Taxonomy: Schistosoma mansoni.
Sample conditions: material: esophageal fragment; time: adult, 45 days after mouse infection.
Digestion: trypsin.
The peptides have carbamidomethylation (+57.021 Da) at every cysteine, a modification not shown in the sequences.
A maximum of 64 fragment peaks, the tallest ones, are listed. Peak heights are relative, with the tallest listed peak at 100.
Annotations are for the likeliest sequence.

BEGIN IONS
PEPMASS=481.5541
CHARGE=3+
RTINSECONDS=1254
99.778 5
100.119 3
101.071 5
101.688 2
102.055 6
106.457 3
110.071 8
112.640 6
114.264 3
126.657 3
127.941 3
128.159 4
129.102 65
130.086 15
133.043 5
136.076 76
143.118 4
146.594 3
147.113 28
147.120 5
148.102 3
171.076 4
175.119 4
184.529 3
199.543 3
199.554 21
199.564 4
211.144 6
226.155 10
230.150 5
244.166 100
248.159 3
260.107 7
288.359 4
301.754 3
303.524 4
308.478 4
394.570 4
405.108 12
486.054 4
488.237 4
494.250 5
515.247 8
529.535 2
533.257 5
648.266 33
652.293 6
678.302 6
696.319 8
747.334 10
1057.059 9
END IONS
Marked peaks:
imm(E) 102.055
y1-H2O 129.102
y1-NH3 130.086
imm(C(cam)) 133.043
imm(Y) 136.076
y1 147.113
y2-H2O 226.155
b2 230.150
y2 244.166
VC internal 260.107
CED internal 405.108
y4 488.237
b5-H2O 515.247
b5 533.257
y5 648.266
b6 696.319
y6 747.334
Best match: TKSDTYVCEDPK
Assignment confidence: 99%
Runners-up: nothing close
Modified residues: only the fixed ones
Elemental formula: C60H95N15O24S
Calculated monoisotopic mass: 1441.6395 Da
Error: +0.7 ppm
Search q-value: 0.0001
From protein: AMP deaminase (A0A5K4F3M5)
Species: Schistosoma mansoni
Stretches of unproven order: T1-K2, S3-T5, E9-D10